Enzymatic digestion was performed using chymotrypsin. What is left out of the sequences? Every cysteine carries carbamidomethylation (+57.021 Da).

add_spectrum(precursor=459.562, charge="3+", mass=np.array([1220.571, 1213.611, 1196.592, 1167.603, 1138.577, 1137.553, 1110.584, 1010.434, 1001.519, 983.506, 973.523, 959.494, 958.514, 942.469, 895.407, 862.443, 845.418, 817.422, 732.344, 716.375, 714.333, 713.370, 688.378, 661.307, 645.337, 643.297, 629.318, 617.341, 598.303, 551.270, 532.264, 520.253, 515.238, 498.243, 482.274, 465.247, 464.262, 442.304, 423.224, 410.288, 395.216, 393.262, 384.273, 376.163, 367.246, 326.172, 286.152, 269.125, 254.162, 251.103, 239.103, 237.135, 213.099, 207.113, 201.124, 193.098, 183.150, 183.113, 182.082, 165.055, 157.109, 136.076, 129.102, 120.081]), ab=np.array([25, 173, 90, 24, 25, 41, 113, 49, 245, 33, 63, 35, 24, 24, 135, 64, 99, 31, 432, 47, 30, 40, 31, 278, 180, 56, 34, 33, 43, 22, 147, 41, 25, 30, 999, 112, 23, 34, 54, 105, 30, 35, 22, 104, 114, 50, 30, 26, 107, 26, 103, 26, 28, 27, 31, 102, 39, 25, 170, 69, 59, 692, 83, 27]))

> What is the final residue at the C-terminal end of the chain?
Y (tyrosine).

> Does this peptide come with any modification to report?
None to report.

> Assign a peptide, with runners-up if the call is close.
#1 RPLDYAERHGY, firm

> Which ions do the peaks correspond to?
482.274 (b4); 136.076 (immonium Y); 732.344 (y6); 661.307 (y5); 1001.519 (b8); 645.337 (b5); 182.082 (y1); 532.264 (y4); 895.407 (y7); 367.246 (b3); 1110.584 (a9); 465.247 (b4-NH3); 254.162 (b2); 376.163 (y3); 239.103 (y2); 845.418 (b7); 973.523 (a8); 643.297 (y5-H2O); 326.172 (int(PLD)); 1010.434 (y8); 716.375 (b6); 598.303 (b10 2+); 520.253 (int(YAER)); 617.341 (a5); 983.506 (b8-H2O); 688.378 (a6); 817.422 (a7); 286.152 (int(ER)); 714.333 (y6-H2O); 237.135 (b2-NH3); 1220.571 (y10); 1138.577 (b9); 515.238 (y4-NH3); 464.262 (b4-H2O)

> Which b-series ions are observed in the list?
b2, b3, b4, b5, b6, b7, b8, b9 and b10.

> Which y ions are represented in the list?
y1, y2, y3, y4, y5, y6, y7, y8 and y10.

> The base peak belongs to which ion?
The signal at m/z 482.274 corresponds to b4, namely the first 4 residues (RPLD), charge 1+.